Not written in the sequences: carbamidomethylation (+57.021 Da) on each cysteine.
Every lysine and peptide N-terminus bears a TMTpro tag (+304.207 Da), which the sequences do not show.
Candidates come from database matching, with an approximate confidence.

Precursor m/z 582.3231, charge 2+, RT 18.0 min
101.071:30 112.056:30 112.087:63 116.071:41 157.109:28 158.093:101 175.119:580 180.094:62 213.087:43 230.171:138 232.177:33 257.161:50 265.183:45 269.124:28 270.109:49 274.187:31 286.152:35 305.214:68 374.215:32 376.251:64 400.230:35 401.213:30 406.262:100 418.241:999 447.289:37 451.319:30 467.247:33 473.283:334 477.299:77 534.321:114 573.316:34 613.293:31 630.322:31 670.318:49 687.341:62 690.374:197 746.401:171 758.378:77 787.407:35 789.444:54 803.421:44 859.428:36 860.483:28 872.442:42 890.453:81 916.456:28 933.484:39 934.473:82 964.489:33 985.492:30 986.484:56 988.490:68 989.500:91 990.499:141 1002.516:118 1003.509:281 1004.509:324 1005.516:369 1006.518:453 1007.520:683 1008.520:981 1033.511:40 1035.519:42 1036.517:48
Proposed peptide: TAGPN[+0.9840]GSVR
How sure: 99%
Modified residues: deamidation on N5; Precursor error: +4.3 ppm; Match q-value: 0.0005; From protein: Peroxidase 57 (PER57, Q43729); Protein positions: 85-93; Species: Arabidopsis thaliana; Measured neutral mass: 1162.632 Da
Peaks accounted for: 418.241 = y4+ | 175.119 = y1+ | 746.401 = b5+ | 534.321 = b3+ | 158.093 = y1-NH3+ | 406.262 = b1+ | 890.453 = b7+ | 477.299 = b2+ | 758.378 = y8+ | 305.214 = tag ion | 112.087 = Imm-R-NH3 | 687.341 = y7+ | 257.161 = y2-NH3+ | 270.109 = int(GPN[+0.9840]) | 670.318 = y7-NH3+ | 803.421 = b6+ | 872.442 = b7-H2O+ | 400.230 = y4-H2O+ | 573.316 = p-H2O++ | 630.322 = y6+ | 274.187 = y2+ | 613.293 = y6-NH3+ | 401.213 = y4-NH3+ | 157.109 = y1-H2O+

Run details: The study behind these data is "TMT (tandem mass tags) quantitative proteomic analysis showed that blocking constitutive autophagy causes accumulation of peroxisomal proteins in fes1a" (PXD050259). Material from Arabidopsis thaliana was analysed. Sample conditions: material: seedlings; medium: MS solid medium. Enzyme used for proteolysis: trypsin. Fragmentation was carried out by HCD, with Q Exactive HF as the instrument.